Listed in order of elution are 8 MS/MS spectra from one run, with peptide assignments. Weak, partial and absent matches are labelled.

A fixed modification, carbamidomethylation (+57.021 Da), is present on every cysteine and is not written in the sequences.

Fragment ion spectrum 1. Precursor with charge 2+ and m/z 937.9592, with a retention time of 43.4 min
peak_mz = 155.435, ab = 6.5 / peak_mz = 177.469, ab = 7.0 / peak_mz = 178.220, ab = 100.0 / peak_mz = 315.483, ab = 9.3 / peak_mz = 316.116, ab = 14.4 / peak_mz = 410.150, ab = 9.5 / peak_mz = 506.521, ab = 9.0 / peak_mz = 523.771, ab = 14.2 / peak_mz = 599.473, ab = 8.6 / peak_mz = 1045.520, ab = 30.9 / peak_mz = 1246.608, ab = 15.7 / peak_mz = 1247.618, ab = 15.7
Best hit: GEEVTLSNPK(+114.04)GSQEGTK - 55%
Measured neutral mass: 1873.904 Da
Annotated peaks: y9 at 1045.520; y11 at 1246.608; b3 at 316.116; y11 M+1 at 1247.618

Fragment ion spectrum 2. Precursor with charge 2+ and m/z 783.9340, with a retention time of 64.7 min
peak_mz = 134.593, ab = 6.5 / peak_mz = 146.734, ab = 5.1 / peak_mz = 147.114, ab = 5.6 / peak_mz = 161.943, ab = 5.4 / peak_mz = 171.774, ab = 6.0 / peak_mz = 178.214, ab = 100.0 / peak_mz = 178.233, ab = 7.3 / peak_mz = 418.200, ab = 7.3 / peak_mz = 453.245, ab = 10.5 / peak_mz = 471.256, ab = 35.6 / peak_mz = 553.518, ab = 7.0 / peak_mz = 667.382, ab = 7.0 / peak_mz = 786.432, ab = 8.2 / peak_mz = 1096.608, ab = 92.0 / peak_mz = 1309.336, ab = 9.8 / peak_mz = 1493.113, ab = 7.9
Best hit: DLK(+114.04)PQNLLINER - 60%
Measured neutral mass: 1565.853 Da
Annotated peaks: y3 at 418.200; y9 at 1096.608; b3 at 471.256; b3-H2O at 453.245

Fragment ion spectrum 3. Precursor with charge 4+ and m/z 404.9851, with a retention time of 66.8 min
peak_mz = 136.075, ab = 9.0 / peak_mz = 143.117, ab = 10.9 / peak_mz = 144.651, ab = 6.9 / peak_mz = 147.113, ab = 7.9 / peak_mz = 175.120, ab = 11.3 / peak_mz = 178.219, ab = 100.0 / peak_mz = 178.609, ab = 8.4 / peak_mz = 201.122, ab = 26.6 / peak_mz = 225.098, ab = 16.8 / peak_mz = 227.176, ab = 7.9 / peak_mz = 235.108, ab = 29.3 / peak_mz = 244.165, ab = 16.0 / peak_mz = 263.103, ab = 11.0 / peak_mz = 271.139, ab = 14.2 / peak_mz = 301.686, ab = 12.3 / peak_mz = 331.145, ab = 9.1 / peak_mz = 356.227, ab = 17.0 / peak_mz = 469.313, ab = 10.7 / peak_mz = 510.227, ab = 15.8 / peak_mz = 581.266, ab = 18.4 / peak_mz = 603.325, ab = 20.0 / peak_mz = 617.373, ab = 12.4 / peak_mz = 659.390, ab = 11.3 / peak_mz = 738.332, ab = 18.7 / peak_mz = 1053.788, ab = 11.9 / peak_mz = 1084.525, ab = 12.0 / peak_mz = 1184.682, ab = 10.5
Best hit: LK(+114.04)LIDFGLCAKPK - 90%
Modifications: a diglycine remnant of ubiquitin on K2 | Explained intensity: 16% | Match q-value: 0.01 | Measured neutral mass: 1615.911 Da
Annotated peaks: y1 at 147.113; y2 at 244.165; y5 at 603.325; b2 at 356.227; b3 at 469.313

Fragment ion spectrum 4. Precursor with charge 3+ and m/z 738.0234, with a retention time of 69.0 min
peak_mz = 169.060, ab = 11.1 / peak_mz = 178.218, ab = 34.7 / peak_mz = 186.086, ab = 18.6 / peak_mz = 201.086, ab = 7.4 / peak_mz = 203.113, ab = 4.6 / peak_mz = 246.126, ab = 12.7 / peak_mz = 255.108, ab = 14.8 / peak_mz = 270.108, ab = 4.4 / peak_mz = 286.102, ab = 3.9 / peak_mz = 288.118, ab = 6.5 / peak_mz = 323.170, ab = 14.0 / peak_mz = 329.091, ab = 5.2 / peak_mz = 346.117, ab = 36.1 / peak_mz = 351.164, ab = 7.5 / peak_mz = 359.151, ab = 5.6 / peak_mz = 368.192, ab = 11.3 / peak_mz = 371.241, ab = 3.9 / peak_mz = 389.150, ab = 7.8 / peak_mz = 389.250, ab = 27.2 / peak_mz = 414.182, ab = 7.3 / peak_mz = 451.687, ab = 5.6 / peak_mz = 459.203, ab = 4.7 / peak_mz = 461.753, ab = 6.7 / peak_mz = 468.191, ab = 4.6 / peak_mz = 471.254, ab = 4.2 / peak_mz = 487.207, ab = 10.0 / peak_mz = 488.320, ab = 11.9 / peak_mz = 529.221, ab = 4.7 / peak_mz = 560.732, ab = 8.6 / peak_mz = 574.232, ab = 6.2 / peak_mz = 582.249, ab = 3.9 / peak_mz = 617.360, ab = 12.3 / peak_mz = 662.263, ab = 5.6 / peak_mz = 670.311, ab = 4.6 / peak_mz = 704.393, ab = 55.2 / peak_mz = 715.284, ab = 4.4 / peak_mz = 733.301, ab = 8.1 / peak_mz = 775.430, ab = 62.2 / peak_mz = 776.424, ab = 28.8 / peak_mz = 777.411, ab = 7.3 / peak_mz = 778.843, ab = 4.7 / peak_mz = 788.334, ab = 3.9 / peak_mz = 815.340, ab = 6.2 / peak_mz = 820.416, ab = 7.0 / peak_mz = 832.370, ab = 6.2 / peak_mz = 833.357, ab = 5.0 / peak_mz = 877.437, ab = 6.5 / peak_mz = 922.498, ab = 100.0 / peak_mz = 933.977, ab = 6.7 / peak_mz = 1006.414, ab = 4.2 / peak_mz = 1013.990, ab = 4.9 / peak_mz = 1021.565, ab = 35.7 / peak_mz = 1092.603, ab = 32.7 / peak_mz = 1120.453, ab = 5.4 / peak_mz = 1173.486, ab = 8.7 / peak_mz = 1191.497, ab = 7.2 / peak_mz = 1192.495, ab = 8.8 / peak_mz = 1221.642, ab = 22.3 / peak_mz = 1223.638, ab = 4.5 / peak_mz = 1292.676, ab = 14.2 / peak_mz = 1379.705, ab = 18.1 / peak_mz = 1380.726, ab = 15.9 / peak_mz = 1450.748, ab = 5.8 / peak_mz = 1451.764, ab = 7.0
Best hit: ANCIDSTASAEAVFASEVK(+114.04)K - 98%
Modifications: a diglycine remnant of ubiquitin on K19 | Explained intensity: 69% | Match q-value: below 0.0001 | Measured neutral mass: 2211.048 Da
Annotated peaks: y2 at 389.250; y3 at 488.320; y4 at 617.360; y5 at 704.393; y6 at 775.430; y7 at 922.498; y7 2+ at 461.753; y8 at 1021.565; y9 at 1092.603; y10 at 1221.642; y11 at 1292.676; y12 at 1379.705; y13 at 1450.748; y16 2+ at 877.437; y17 2+ at 933.977; y18 2+ at 1013.990; b2 at 186.086; b3 at 346.117; b4 at 459.203; b5 at 574.232; b8 at 833.357; b11 at 1120.453; b12 at 1191.497; y2-H2O at 371.241; b2-NH3 at 169.060; b3-NH3 at 329.091; b8-H2O at 815.340; b12-H2O at 1173.486; internal AE at 201.086; internal SAE-H2O at 270.108; internal SAE at 288.118; internal CID at 389.150; internal EVK(+114.04) at 471.254; b12 M+1 at 1192.495

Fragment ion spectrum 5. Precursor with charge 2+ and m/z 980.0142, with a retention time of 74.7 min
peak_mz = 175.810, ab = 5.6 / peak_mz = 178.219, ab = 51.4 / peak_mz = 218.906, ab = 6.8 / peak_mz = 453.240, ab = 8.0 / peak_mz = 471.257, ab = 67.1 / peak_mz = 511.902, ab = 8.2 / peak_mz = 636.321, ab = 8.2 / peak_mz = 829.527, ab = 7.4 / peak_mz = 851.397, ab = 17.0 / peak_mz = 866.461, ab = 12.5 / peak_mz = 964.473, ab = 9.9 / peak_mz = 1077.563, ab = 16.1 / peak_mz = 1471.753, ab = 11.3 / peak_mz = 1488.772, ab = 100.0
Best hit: DLK(+114.04)PSNLLLNTTCDLK - 45%; DLK(+114.04)PSNLLINTTCDLK - 45%
Measured neutral mass: 1958.014 Da
Annotated peaks for the first candidate: y7 at 851.397; y8 at 964.473; y9 at 1077.563; y13 at 1488.772; b3 at 471.257; y13-NH3 at 1471.753

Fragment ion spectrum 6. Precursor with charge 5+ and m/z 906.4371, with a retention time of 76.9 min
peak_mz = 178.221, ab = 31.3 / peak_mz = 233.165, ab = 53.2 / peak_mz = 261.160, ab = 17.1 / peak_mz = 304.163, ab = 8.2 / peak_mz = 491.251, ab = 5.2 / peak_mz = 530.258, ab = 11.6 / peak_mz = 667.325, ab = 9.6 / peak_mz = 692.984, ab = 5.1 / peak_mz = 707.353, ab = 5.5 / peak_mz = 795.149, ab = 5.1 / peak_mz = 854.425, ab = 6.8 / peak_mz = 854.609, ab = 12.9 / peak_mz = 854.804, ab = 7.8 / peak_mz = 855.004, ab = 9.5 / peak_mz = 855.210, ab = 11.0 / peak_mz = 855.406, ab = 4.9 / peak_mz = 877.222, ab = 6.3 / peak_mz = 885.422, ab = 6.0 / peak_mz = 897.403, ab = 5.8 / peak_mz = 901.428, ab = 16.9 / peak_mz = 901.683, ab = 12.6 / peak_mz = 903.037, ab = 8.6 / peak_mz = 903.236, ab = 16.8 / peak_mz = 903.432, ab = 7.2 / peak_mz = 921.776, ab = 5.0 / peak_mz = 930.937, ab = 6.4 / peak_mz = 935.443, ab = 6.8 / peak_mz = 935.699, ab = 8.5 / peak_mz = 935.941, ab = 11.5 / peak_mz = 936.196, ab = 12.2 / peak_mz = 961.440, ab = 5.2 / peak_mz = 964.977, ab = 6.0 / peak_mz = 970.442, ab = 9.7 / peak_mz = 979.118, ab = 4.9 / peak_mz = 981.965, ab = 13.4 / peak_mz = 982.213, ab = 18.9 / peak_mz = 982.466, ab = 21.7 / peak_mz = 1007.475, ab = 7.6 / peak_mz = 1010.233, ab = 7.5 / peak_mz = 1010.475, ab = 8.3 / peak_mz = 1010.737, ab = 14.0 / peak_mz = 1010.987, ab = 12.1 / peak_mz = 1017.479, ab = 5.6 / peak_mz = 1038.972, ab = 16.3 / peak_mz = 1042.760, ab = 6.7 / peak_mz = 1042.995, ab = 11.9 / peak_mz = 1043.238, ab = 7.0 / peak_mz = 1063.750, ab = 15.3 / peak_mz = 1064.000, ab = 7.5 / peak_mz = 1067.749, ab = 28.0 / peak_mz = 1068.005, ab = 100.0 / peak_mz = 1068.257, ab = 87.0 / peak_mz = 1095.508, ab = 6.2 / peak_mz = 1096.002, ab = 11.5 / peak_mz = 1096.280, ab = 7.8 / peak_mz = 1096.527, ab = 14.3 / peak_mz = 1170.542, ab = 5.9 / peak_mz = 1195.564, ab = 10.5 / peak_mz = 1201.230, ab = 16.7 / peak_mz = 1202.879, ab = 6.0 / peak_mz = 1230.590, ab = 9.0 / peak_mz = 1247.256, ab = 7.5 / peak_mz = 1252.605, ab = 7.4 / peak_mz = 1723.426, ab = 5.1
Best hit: FITEIWHPNVDKNGDVCISILHEPGEDK(+114.04)YGYEKPEER - 90%
Modifications: a diglycine remnant of ubiquitin on K28 | Explained intensity: 27% | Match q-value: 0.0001 | Measured neutral mass: 4527.149 Da
Annotated peaks: y2 at 304.163; y4 at 530.258; y8 at 1007.475; y9 at 1170.542; y15 2+ at 970.442; y16 2+ at 1038.972; y16 3+ at 692.984; y17 2+ at 1095.508; y19 2+ at 1195.564; y30 3+ at 1201.230; b2 at 261.160; b4 at 491.251; y14-NH3 2+ at 897.403; y15-H2O 2+ at 961.440; a2 at 233.165; precursor-NH3 5+ at 903.037; precursor-NH3 5+ M+1 at 903.236; precursor-NH3 5+ M+2 at 903.432; y17 2+ M+1 at 1096.002

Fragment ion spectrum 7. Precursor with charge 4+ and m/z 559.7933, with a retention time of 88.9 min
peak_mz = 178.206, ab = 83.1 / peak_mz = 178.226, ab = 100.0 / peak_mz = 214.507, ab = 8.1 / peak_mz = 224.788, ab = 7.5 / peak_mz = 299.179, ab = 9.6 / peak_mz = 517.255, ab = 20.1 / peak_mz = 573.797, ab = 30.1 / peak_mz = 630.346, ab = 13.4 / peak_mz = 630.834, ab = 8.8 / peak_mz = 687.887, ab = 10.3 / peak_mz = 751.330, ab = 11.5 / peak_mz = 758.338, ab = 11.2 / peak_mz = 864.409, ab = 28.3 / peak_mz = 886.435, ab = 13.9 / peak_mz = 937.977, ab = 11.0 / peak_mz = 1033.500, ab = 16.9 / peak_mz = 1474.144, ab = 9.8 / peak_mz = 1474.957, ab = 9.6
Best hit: YK(+114.04)ETDLLILFKDDYFAK - 90%
Modifications: a diglycine remnant of ubiquitin on K2 | Explained intensity: 36% | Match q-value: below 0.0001 | Measured neutral mass: 2235.144 Da
Annotated peaks: y6 at 758.338; y7 at 886.435; y8 at 1033.500; y8 2+ at 517.255; y9 2+ at 573.797; y10 2+ at 630.346; b5 at 751.330; b6 at 864.409

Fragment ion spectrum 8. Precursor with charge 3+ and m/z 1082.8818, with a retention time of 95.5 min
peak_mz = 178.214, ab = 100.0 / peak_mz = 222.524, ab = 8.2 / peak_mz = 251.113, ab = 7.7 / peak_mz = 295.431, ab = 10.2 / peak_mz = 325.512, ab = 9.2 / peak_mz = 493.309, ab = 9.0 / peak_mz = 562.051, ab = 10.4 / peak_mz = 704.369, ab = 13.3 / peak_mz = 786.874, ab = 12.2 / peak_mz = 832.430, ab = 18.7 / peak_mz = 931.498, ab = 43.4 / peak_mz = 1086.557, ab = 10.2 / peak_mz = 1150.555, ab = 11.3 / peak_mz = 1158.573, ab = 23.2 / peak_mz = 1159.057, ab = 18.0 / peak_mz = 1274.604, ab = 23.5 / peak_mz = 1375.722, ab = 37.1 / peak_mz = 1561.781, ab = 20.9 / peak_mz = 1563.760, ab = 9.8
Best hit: (+42.01)-AHSPVAVQVPGMQNNIADPEELFTK(+114.04)LER - 90%
Modifications: acetylation on the N-terminus and a diglycine remnant of ubiquitin on K25 | Explained intensity: 45% | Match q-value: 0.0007 | Measured neutral mass: 3245.624 Da
Annotated peaks: y10 at 1375.722; y12 at 1561.781; y19 2+ at 1158.573; b2 at 251.113; b7 at 704.369; b8 at 832.430; b9 at 931.498; b15 2+ at 786.874

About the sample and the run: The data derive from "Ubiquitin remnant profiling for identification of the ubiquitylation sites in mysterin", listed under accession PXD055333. Species of origin: Homo sapiens. Recorded for this sample: strain: HEK293T; material: cells; genotype: mysterin RING finger mutant (H4014N) overexpression; extract: K-ε-GG ubiquitin remnant peptide enrichment. The protein sample was treated with trypsin for digestion. Mass spectrometer: Orbitrap Fusion Lumos. Fragmentation method: HCD.